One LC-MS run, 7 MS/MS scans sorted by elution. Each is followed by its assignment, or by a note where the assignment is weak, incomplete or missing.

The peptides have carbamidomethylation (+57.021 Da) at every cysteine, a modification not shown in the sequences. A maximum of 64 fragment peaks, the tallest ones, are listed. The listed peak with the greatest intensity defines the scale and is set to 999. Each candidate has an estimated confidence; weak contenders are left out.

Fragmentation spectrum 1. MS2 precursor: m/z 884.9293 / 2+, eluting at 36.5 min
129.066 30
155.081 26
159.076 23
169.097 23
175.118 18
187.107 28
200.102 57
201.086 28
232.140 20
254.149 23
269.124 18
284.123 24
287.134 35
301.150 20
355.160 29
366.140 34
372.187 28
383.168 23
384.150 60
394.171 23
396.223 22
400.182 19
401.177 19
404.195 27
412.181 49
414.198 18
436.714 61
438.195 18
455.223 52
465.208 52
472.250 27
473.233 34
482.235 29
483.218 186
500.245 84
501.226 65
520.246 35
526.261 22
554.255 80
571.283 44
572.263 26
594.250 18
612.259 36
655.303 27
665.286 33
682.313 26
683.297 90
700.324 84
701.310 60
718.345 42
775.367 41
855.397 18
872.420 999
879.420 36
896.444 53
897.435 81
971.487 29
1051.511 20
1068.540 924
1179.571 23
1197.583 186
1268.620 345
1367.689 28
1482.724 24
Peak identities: b2 at 129.066, internal-PG at 155.081, internal-AS at 159.076, y1 at 175.118, b3 at 200.102, internal-AE at 201.086, y2 at 232.140, internal-VPG at 254.149, b4-H2O at 269.124, b4 at 287.134, internal-SNV at 301.150, internal-ASNV at 372.187, b5-H2O at 383.168, b5-NH3 at 384.150, internal-PTGGS at 400.182, b5 at 401.177, internal-NVAE at 414.198, y10++ at 436.714, a6 at 472.250, b6-H2O at 482.235, b6-NH3 at 483.218, b6 at 500.245, y6 at 520.246, y12-NH3++ at 526.261, b7-NH3 at 554.255, b7 at 571.283, b8-H2O at 682.313, b8-NH3 at 683.297, b8 at 700.324, y8 at 718.345, y9 at 775.367, y10-NH3 at 855.397, y10 at 872.420, b10-NH3 at 879.420, b10 at 896.444, y11 at 971.487, y12-NH3 at 1051.511, y12 at 1068.540, y13-H2O at 1179.571, y13 at 1197.583, y14 at 1268.620, y15 at 1367.689
ID: GAASNVAEPVPGPTGGSSGR at M+1, very likely
Formula: C72H118N24O28 | Species: Homo sapiens | Precursor neutral mass: 1767.844 Da (M+1 peak)

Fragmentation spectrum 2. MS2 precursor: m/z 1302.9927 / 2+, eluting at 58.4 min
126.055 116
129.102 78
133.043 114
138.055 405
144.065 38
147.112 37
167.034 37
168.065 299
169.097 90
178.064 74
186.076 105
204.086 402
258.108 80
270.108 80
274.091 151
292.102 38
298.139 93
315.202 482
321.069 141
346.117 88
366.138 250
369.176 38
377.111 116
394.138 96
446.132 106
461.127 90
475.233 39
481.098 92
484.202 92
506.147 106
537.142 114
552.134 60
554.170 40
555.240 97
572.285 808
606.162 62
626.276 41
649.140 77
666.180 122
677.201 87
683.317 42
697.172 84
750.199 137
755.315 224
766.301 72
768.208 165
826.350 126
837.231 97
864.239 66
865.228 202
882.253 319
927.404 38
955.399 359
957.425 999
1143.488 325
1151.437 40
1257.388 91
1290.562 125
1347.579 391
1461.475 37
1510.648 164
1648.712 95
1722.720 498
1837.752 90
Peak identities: y1-H2O at 129.102, immonium C(cam) at 133.043, y1 at 147.112, internal-PA at 169.097, y3 at 315.202, internal-CC at 321.069, internal-CAN at 346.117, b3 at 377.111, y4 at 475.233, internal-CCC at 481.098, internal-CCAN at 506.147, b4 at 537.142, internal-CCCA at 552.134, y5 at 572.285, y6-NH3 at 683.317, b5 at 697.172, b6-H2O at 750.199, b6 at 768.208, b7-H2O at 864.239, b7-NH3 at 865.228, b7 at 882.253, y8 at 957.425, y10 at 1143.488, b10 at 1257.388, y11 at 1290.562, y12 at 1347.579, b12 at 1461.475, y13 at 1510.648, y15 at 1722.720
ID: SECCCANPDYGFGEPCQPCPAK at M+1, very likely
Formula: C105H154N30O38S5 | Species: Homo sapiens | Precursor neutral mass: 2603.971 Da (M+1 peak)

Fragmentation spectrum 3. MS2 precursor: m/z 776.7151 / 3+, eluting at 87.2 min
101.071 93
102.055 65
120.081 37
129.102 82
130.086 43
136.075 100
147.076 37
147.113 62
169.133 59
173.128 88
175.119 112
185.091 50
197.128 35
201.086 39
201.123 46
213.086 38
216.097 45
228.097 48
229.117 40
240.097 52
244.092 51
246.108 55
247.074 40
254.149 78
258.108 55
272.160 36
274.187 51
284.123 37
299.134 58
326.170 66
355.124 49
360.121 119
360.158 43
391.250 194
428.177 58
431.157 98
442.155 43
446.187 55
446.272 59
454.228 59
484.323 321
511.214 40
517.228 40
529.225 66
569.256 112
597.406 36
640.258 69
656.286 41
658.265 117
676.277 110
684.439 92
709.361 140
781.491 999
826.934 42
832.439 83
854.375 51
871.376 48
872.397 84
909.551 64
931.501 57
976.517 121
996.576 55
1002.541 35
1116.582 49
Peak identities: immonium Q at 101.071, immonium E at 102.055, internal-PV-CO at 169.133, internal-SL-CO at 173.128, y1 at 175.119, internal-PS at 185.091, internal-PV at 197.128, internal-AE at 201.086, internal-SL at 201.123, internal-SQ at 216.097, b3-H2O at 228.097, internal-VE at 229.117, internal-EQ-H2O at 240.097, internal-QD at 244.092, b3 at 246.108, internal-EQ at 258.108, y2 at 274.187, b4-H2O at 299.134, internal-EPV at 326.170, y7++ at 391.250, b5-H2O at 428.177, b5 at 446.187, y8-H2O++ at 446.272, internal-PVEQ at 454.228, y4 at 484.323, b6-H2O at 529.225, internal-PVEQD at 569.256, y5 at 597.406, internal-PVEQDS at 656.286, b7-H2O at 658.265, b7 at 676.277, y6 at 684.439, y7 at 781.491, b9 at 872.397, y8 at 909.551, y9 at 996.576
ID: SGTAETEPVEQDSSQPSLPLVR at M+1, likely; else SGTAETEPVEQ[Deamidated]DSSQPSLPLVR, long shot
Either deamidation, or the instrument picked a heavier isotope.
Species: Homo sapiens | Precursor neutral mass: 2327.123 Da (M+1 peak)

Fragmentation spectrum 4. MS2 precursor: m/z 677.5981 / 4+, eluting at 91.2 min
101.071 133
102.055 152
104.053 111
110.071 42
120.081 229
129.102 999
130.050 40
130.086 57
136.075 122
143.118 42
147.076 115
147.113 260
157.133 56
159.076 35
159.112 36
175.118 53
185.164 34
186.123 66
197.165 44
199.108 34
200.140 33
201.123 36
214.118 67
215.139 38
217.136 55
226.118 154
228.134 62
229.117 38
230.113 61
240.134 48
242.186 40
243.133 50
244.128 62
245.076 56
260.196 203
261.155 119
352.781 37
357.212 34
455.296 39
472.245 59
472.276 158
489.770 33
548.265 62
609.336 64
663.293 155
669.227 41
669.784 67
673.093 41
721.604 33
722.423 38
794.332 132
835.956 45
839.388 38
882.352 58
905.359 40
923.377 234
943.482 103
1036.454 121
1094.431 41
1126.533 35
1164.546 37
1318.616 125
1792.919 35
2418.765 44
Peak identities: immonium Q at 101.071, immonium E at 102.055, immonium M at 104.053, y1-H2O at 129.102, y1-NH3 at 130.086, y1 at 147.113, b2 at 242.186, y2-NH3 at 244.128, y2 at 261.155, internal-KID at 357.212, b4 at 455.296, y5 at 548.265, y6 at 663.293, precursor-NH3++++ at 673.093, y7 at 794.332, b14++ at 835.956, y8-H2O at 905.359, y8 at 923.377, y9 at 1036.454, y19++ at 1126.533
ID: KLNVTEQEKIDKLMIEMDGTENK at M+1, very likely
Formula: C114H196N30O41S2 | Species: Homo sapiens | Precursor neutral mass: 2706.363 Da (M+1 peak)

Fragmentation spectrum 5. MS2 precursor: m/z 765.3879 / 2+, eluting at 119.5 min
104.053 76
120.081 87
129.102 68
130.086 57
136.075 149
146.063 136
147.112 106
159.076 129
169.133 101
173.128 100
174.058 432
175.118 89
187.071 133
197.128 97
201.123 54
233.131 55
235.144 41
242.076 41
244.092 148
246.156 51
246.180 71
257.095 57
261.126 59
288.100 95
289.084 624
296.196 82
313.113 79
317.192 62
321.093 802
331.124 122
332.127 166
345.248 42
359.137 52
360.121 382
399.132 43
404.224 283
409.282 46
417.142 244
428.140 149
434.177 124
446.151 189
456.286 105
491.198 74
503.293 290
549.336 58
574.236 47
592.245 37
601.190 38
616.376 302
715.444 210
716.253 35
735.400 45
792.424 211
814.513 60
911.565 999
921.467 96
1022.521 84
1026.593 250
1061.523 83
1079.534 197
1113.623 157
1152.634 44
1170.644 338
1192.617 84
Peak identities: immonium M at 104.053, y1 at 175.118, y2 at 246.156, internal-PVV at 296.196, y3 at 317.192, internal-AGSD at 331.124, y4 at 404.224, internal-PVVI at 409.282, y9++ at 456.286, y5 at 503.293, y6 at 616.376, y7 at 715.444, y8 at 814.513, y9 at 911.565, y10 at 1026.593, y11 at 1113.623, y12-H2O at 1152.634, y12 at 1170.644
ID: [Carbamyl]-MNAGSDPVVIVSAAR, near certain
Formula: C63H108N20O22S | Species: Homo sapiens | Precursor neutral mass: 1528.761 Da

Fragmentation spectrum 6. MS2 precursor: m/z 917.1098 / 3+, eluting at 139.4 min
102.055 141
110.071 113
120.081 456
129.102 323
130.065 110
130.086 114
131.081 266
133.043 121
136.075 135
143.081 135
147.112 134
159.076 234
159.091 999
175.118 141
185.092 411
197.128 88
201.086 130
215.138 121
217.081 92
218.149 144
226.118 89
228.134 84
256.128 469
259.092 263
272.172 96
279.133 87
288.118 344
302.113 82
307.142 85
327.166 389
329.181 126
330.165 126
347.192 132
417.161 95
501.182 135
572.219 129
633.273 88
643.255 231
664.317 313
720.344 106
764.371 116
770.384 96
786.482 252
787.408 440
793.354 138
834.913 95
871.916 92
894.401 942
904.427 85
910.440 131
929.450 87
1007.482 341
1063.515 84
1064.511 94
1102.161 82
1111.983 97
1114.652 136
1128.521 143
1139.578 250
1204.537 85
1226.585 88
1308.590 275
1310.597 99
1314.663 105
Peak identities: immonium E at 102.055, y1-H2O at 129.102, y1-NH3 at 130.086, a2 at 131.081, y1 at 147.112, b2 at 159.076, immonium W at 159.091, internal-LT-H2O at 197.128, internal-AE at 201.086, internal-LT at 215.138, internal-SE at 217.081, y2 at 218.149, internal-PQ at 226.118, internal-EE at 259.092, b3 at 288.118, internal-DW at 302.113, y3-H2O at 329.181, y3-NH3 at 330.165, y3 at 347.192, b4 at 417.161, y6 at 664.317, y7 at 793.354, y8 at 894.401, y9 at 1007.482, b20-NH3++ at 1128.521, b11 at 1226.585, y11 at 1308.590, b12-NH3 at 1310.597
ID: SAEEPQEKVDLTLDWLTETSEEAK at M+1, very likely
Formula: C118H186N28O47 | Species: Homo sapiens | Precursor neutral mass: 2748.308 Da (M+1 peak)

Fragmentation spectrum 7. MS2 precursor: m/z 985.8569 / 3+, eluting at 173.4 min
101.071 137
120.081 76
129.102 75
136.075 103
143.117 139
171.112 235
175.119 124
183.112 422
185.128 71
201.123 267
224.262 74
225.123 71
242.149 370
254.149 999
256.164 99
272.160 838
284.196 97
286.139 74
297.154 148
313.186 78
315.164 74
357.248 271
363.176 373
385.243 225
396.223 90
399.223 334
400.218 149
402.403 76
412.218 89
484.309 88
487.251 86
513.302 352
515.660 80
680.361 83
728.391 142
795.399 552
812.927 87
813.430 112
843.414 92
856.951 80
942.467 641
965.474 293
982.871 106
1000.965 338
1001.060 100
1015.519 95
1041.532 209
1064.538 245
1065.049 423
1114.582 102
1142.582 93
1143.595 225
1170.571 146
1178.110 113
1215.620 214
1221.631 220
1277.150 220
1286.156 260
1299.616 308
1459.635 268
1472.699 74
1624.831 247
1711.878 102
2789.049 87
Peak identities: immonium Q at 101.071, immonium F at 120.081, y1-H2O at 129.102, immonium Y at 136.075, internal-LG-CO at 143.117, internal-LG at 171.112, b2-H2O at 183.112, internal-AL at 185.128, b2 at 201.123, internal-LQ at 242.149, b3-H2O at 254.149, internal-GVV at 256.164, b3 at 272.160, internal-PAQ at 297.154, internal-ALQ at 313.186, internal-SAGV at 315.164, a4 at 357.248, b4 at 385.243, internal-SALQ at 400.218, b5 at 513.302, y5 at 680.361, b8 at 728.391, y14++ at 812.927, y14++ isotope at 813.430, y6 at 843.414, y17++ at 965.474, y19++ at 1064.538, y19++ isotope at 1065.049, y21++ at 1142.582, y22++ at 1178.110, y10 at 1215.620, y23++ at 1221.631, y24-NH3++ at 1277.150, y14 at 1624.831, y15 at 1711.878
ID: ISALQSAGVVVSMSPAQLGTTIYKEFEK at M+1, very likely
Formula: C132H216N32O42S | Species: Homo sapiens | Precursor neutral mass: 2954.549 Da (M+1 peak)

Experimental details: Taxonomy: Homo sapiens. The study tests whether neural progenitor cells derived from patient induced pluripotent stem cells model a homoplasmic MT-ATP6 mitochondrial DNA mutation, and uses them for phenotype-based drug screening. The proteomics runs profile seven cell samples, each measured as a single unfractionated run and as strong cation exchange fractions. Experimental condition: method: strong cation exchange fractionation; extract: strong cation exchange peptide fraction; fraction: SCX fraction 2. The enzyme used for digestion was trypsin. Frag. method: HCD.